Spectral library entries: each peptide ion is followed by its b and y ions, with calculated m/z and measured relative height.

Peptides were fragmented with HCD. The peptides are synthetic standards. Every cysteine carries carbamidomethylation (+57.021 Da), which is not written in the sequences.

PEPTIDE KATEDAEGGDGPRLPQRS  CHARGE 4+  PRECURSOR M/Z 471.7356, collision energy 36
1. 106.050  2% <y1>
2. 200.139  4% <b2>
3. 244.135  2% <y4^2>
4. 273.132  2% <b5^2>
5. 301.187  3% <b3>
6. 390.210  1% <y3>
7. 427.254  9% <y7^2>
8. 430.230  6% <b4>
9. 455.764  77% <y8^2>
10. 487.262  12% <y4>
11. 513.278  12% <y9^2>
12. 541.789  14% <y10^2>
13. 545.257  30% <b5>
14. 570.299  100% <y11^2>
15. 600.346  2% <y5>
16. 616.294  19% <b6>
17. 634.821  25% <y12^2>
18. 670.339  3% <y13^2>
19. 745.336  2% <b7>

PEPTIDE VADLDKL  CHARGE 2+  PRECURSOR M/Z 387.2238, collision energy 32
1. 132.102  36% <y1>
2. 171.113  48% <b2>
3. 260.197  100% <y2>
4. 286.140  16% <b3>
5. 375.224  53% <y3>
6. 488.308  29% <y4>
7. 603.335  47% <y5>
8. 674.372  58% <y6>

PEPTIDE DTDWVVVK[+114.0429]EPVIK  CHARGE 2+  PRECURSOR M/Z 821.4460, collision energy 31
1. 147.113  10% <y1>
2. 217.082  7% <b2>
3. 260.197  11% <y2>
4. 332.109  37% <b3>
5. 359.265  1% <y3>
6. 456.318  57% <y4>
7. 463.787  3% <y7^2>
8. 513.321  3% <y8^2>
9. 518.188  50% <b4>
10. 562.856  2% <y9^2>
11. 585.361  17% <y5>
12. 617.257  38% <b5>
13. 655.895  3% <y10^2>
14. 716.325  18% <b6>
15. 815.393  5% <b7>
16. 827.499  42% <y6>
17. 926.567  63% <y7>
18. 1025.635  100% <y8>
19. 1124.704  40% <y9>
20. 1186.574  1% <b9>
21. 1310.783  3% <y10>

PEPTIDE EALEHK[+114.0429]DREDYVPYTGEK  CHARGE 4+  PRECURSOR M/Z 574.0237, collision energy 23
1. 333.177  2% <y3>
2. 347.674  63% <y6^2>
3. 434.225  11% <y4>
4. 500.895  2% <b11^3>
5. 533.918  3% <b12^3>
6. 597.288  10% <y5>
7. 669.308  3% <b10^2>
8. 694.341  100% <y6>
9. 698.336  6% <y16^3>
10. 722.015  2% <y17^3>
11. 750.839  46% <b11^2>
12. 800.374  34% <b12^2>

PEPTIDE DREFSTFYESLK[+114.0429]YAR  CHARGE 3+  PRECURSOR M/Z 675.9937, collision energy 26
1. 175.119  19% <y1>
2. 246.156  19% <y2>
3. 272.135  1% <b2>
4. 326.182  9% <y4^2>
5. 382.724  11% <y5^2>
6. 401.178  1% <b3>
7. 409.219  49% <y3>
8. 426.240  28% <y6^2>
9. 442.201  7% <b7^2>
10. 490.762  10% <y7^2>
11. 523.733  11% <b8^2>
12. 548.246  6% <b4>
13. 572.293  22% <y8^2>
14. 588.254  10% <b9^2>
15. 631.770  8% <b10^2>
16. 635.278  7% <b5>
17. 645.828  6% <y9^2>
18. 651.357  81% <y4>
19. 736.326  44% <b6>
20. 764.441  31% <y5>
21. 809.381  7% <b12^2>
22. 851.473  81% <y6>
23. 883.394  100% <b7>
24. 890.912  2% <b13^2>
25. 926.431  5% <b14^2>
26. 980.516  48% <y7>
27. 1046.458  31% <b8>
28. 1143.579  23% <y8>
29. 1175.500  24% <b9>
30. 1262.532  11% <b10>
31. 1290.648  2% <y9>
32. 1375.616  9% <b11>

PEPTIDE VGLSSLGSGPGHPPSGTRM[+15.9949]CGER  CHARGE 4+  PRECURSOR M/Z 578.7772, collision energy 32
1. 157.097  12% <b2>
2. 175.119  8% <y1>
3. 270.181  8% <b3>
4. 357.213  4% <b4>
5. 421.857  7% <y11^3>
6. 444.245  2% <b5>
7. 467.543  3% <y12^3>
8. 518.902  9% <y14^3>
9. 537.909  14% <y15^3>
10. 566.919  12% <y16^3>
11. 583.756  10% <y10^2>
12. 585.927  47% <y17^3>
13. 623.621  25% <y18^3>
14. 632.282  100% <y11^2>
15. 652.632  18% <y19^3>
16. 670.316  3% <b21^3>
17. 681.643  32% <y20^3>
18. 700.812  7% <y12^2>
19. 719.337  3% <y21^3>
20. 729.322  5% <y13^2>
21. 738.344  10% <y22^3>
22. 777.849  16% <y14^2>
23. 806.359  15% <y15^2>
24. 849.875  10% <y16^2>
25. 878.386  33% <y17^2>
26. 934.928  6% <y18^2>
27. 978.444  2% <y19^2>
28. 1021.960  3% <y20^2>

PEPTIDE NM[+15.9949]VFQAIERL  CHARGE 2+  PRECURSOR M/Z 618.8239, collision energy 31
1. 132.102  10% <y1>
2. 262.086  97% <b2>
3. 288.203  11% <y2>
4. 361.154  30% <b3>
5. 417.246  16% <y3>
6. 508.222  4% <b4>
7. 530.330  17% <y4>
8. 553.277  3% <b9^2>
9. 561.802  6% <y9^2>
10. 601.367  35% <y5>
11. 729.425  46% <y6>
12. 876.494  100% <y7>
13. 975.562  67% <y8>

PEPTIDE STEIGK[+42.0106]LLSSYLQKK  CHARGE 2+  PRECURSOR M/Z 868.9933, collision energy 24
1. 147.113  18% <y1>
2. 275.208  25% <y2>
3. 318.130  51% <b3>
4. 403.266  19% <y3>
5. 431.214  22% <b4>
6. 488.235  5% <b5>
7. 516.350  7% <y4>
8. 611.322  4% <b11^2>
9. 625.379  4% <y10^2>
10. 653.890  44% <y11^2>
11. 658.341  31% <b6>
12. 679.414  7% <y5>
13. 710.432  73% <y12^2>
14. 766.446  31% <y6>
15. 771.425  39% <b7>
16. 774.953  59% <y13^2>
17. 825.477  5% <y14^2>
18. 853.478  100% <y7>
19. 884.509  21% <b8>
20. 966.562  85% <y8>
21. 1079.646  75% <y9>
22. 1249.751  23% <y10>
23. 1306.773  90% <y11>
24. 1419.857  13% <y12>
25. 1462.779  7% <b13>

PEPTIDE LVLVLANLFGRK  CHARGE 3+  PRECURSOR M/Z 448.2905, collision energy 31
1. 147.113  4% <y1>
2. 213.160  100% <b2>
3. 326.244  16% <b3>
4. 360.235  6% <y3>
5. 367.719  6% <y6^2>
6. 403.238  17% <y7^2>
7. 459.780  41% <y8^2>
8. 507.304  28% <y4>
9. 509.314  19% <y9^2>
10. 565.856  25% <y10^2>
11. 620.388  16% <y5>
12. 734.431  38% <y6>
13. 805.468  56% <y7>
14. 918.552  57% <y8>
15. 1017.620  12% <y9>

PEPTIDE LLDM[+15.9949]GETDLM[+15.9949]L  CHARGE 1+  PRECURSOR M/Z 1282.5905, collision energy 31
1. 279.137  37% <y2>
2. 342.202  47% <b3>
3. 392.221  29% <y3>
4. 489.238  40% <b4>
5. 675.302  41% <b6>
6. 776.349  35% <b7>
7. 891.376  100% <b8>
8. 1004.461  40% <b9>

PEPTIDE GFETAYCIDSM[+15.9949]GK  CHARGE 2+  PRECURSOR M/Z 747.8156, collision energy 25
1. 204.134  7% <y2>
2. 205.097  39% <b2>
3. 334.140  13% <b3>
4. 435.187  13% <b4>
5. 438.202  13% <y4>
6. 495.207  4% <y8^2>
7. 506.225  15% <b5>
8. 553.229  26% <y5>
9. 581.249  10% <y10^2>
10. 645.771  4% <y11^2>
11. 666.313  16% <y6>
12. 669.288  6% <b6>
13. 826.343  59% <y7>
14. 989.407  100% <y8>
15. 1060.444  41% <y9>
16. 1161.491  44% <y10>
17. 1290.534  15% <y11>